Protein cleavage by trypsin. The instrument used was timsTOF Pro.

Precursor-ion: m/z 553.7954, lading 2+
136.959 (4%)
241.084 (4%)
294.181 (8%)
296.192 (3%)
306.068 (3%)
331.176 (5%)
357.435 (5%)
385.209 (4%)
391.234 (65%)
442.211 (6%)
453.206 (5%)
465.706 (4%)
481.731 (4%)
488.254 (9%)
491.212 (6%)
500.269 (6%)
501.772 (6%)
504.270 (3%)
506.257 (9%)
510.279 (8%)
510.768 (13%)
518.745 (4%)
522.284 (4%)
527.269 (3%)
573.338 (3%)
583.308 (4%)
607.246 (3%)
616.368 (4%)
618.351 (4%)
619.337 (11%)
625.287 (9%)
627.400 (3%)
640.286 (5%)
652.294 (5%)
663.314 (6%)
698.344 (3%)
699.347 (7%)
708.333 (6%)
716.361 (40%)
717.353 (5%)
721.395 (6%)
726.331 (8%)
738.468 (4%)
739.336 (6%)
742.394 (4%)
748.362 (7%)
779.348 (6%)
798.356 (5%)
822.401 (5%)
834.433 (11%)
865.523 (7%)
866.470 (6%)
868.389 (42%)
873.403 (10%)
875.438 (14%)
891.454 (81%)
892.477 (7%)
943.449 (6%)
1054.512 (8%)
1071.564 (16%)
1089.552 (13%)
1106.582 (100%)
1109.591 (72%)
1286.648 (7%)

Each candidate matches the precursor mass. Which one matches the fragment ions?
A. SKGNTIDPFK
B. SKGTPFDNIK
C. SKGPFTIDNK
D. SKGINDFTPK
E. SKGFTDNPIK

A (SKGNTIDPFK). Counting the matched b and y ions gives 8 for A, 3 for B, 3 for C, 3 for D and 3 for E.

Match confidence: 0.99
Marked peaks: 294.181 (y2) | 391.234 (y3) | 501.772 (y9-NH3(2+)) | 506.257 (y4) | 510.279 (y9(2+)) | 619.337 (y5) | 698.344 (b7-H2O) | 716.361 (b7) | 834.433 (y7) | 891.454 (y8) | 943.449 (b9-NH3) | 1106.582 (precursor)